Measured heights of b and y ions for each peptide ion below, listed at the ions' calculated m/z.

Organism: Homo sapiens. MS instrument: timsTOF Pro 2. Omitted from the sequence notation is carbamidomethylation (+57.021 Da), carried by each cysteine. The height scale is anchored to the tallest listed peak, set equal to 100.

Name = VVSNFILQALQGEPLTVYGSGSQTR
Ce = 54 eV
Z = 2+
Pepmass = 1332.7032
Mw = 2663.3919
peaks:
404.225:61 [y3] 547.287:48 [b5] 548.279:100 [y5] 660.372:33 [b6] 692.332:71 [y7] 773.456:60 [b7] 855.396:10 [y8] 901.514:61 [b8] 954.464:85 [y9] 972.551:41 [b9]
1055.512:54 [y10] 1085.635:77 [b10] 1265.648:44 [y12]
$$$$

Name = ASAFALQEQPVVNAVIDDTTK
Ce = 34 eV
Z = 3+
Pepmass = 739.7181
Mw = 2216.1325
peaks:
349.208:58 [y3] 396.211:91 [y7++] 448.219:41 [b5] 464.235:55 [y4] 538.285:24 [y10++] 561.303:32 [b6] 579.262:100 [y5] 636.346:57 [y12++] 689.362:78 [b7] 692.346:98 [y6]
700.375:63 [y13++] 791.415:66 [y7] 818.404:51 [b8] 828.926:56 [y15++] 862.452:48 [y8] 885.468:24 [y16++] 920.986:31 [y17++] 946.463:49 [b9] 976.495:38 [y9] 1043.516:15 [b10]
1073.555:55 [y20++] 1075.563:47 [y10] 1142.584:15 [b11] 1174.631:25 [y11] 1241.652:24 [b12] 1271.684:46 [y12] 1426.733:13 [b14]
$$$$

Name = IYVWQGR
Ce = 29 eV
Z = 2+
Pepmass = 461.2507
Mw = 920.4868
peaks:
277.155:30 [b2] 360.199:16 [y3] 376.223:11 [b3] 546.278:74 [y4] 562.302:8 [b4] 645.347:100 [y5] 747.382:16 [b6] 808.410:31 [y6]
$$$$

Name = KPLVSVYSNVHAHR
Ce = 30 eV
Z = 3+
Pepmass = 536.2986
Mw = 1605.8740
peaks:
310.175:49 [y5++] 312.178:35 [y2] 383.215:65 [y3] 410.712:30 [y7++] 438.307:39 [b4] 492.244:79 [y8++] 520.274:32 [y4] 525.340:27 [b5] 541.778:45 [y9++] 544.311:33 [b10++]
585.294:100 [y10++] 612.840:23 [b11++] 619.342:20 [y5] 624.408:37 [b6] 634.828:37 [y11++] 691.370:35 [y12++] 733.385:31 [y6] 739.897:61 [y13++] 787.471:39 [b7] 820.417:30 [y7]
874.503:20 [b8] 983.481:23 [y8] 988.546:16 [b9] 1082.549:21 [y9] 1087.615:29 [b10] 1169.581:51 [y10] 1268.649:10 [y11] 1295.711:4 [b12] 1381.734:23 [y12]
$$$$